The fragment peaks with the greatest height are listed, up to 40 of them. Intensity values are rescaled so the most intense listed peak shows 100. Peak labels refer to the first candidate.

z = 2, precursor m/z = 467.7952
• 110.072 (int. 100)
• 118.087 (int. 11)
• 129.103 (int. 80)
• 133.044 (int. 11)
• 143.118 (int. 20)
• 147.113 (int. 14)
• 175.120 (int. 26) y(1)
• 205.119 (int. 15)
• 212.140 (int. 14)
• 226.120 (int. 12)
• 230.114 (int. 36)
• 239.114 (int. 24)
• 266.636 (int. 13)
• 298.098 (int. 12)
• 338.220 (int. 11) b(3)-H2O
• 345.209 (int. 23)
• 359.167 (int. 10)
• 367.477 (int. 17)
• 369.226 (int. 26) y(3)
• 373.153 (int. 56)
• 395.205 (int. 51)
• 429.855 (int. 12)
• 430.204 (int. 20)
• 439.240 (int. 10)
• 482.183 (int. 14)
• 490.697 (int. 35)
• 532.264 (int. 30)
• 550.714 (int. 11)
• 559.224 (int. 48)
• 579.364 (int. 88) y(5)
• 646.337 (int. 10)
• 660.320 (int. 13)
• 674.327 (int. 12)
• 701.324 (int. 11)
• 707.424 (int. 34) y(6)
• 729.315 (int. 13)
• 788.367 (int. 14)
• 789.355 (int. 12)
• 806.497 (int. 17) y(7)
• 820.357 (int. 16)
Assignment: KVQPIPPR
Estimated confidence: confident
Modifications: none
Precursor mass error: -0.1 ppm
Share of listed intensity explained: 20%
Protein's organism: Danio rerio
Precursor neutral mass: 933.576 Da
Apparently also in the isolation window: DGIHC[Carbamidomethyl]C[Carbamidomethyl]QHGYR/3 at m/z 468.20, with y(3) = 395.205; y(4) = 532.264; y(5) = 660.320; y(6) = 820.357

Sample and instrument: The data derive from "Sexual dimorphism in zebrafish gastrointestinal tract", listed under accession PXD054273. The origin of the sample is Danio rerio. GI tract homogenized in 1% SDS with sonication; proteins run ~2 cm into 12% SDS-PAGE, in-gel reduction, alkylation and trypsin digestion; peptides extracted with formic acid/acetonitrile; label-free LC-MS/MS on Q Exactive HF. Sample details: material: gastrointestinal tract. Enzyme used for proteolysis: trypsin. For these measurements the instrument was Q Exactive HF and fragmentation was done by HCD.